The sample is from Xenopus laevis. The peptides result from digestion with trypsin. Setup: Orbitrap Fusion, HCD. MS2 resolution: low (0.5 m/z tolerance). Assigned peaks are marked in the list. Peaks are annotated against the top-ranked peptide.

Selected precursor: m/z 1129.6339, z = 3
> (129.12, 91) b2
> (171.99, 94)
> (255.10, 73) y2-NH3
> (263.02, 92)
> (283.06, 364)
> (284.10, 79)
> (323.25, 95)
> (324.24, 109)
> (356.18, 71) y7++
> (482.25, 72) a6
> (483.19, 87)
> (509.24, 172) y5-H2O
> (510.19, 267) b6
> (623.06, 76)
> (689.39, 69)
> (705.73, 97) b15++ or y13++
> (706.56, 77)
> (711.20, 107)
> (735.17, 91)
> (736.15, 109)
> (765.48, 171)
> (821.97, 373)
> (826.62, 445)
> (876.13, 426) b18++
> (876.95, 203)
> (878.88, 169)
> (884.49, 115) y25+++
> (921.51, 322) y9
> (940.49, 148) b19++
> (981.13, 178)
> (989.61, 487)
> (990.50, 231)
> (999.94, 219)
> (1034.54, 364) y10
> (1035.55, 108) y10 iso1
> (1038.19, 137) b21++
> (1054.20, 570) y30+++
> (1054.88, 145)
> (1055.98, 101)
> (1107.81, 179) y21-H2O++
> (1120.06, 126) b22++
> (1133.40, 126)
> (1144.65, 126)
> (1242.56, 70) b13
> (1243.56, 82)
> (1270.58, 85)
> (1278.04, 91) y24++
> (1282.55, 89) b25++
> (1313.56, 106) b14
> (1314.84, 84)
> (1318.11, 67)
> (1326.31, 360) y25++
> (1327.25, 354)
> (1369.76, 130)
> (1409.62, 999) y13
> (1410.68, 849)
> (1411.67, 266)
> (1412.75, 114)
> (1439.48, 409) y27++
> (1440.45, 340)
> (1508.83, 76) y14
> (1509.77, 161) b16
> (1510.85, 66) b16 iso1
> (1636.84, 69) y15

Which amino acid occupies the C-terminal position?
R (arginine).

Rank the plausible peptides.
AGVPGQPEPPKPSAPVQLKVPYDLPLPSGVVPR 0.99

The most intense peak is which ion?
Identity of m/z 1409.62: y13 - the last 13 residues (PYDLPLPSGVVPR), charge 1+.

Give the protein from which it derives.
Galectin (lgals3.L, Q7ZSY1), residues 108 to 140.